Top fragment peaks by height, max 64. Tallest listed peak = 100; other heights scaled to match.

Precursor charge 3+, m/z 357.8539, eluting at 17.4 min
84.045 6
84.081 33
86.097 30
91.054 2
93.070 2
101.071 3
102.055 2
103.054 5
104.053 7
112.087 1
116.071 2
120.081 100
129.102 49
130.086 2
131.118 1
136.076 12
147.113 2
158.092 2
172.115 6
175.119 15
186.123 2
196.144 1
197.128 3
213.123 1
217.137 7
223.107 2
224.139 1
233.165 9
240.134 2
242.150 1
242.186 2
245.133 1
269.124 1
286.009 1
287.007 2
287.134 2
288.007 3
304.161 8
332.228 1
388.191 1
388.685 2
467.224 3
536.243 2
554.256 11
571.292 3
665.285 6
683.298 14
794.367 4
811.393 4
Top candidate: FIKESYER (confidence 99%)
PTMs: none
Chemical formula: C49H74N12O15
Error: +0.2 ppm
Bond coverage: 6 of 7
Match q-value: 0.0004
Source protein: ATP-dependent zinc metalloprotease FtsH (ftsH, A0A0B6AK30)
Organism: Priestia megaterium
Order taken from the database: F1-I2
Fragment ions: imm E-H2O 84.045; imm K-NH3 84.081; imm L/I 86.097; imm E 102.055; imm R-NH3 112.087; imm F 120.081; imm Y 136.076; y_1-NH3 158.092; y_1 175.119; b_3-H2O²⁺ 186.123; a_2 233.165; int(IK) 242.186; y_2-NH3 287.134; y_2 304.161; y_3 467.224; y_4-H2O 536.243; y_4 554.256; y_5-H2O 665.285; y_5 683.298; y_6-NH3 794.367; y_6 811.393

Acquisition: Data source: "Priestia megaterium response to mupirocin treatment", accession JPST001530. Species sampled: Priestia megaterium NBRC 15308 = ATCC 14581. Sample conditions: strain: NBRC 15308 (ATCC 14581). Peptides were produced with trypsin as the protease. Data were collected on Q Exactive.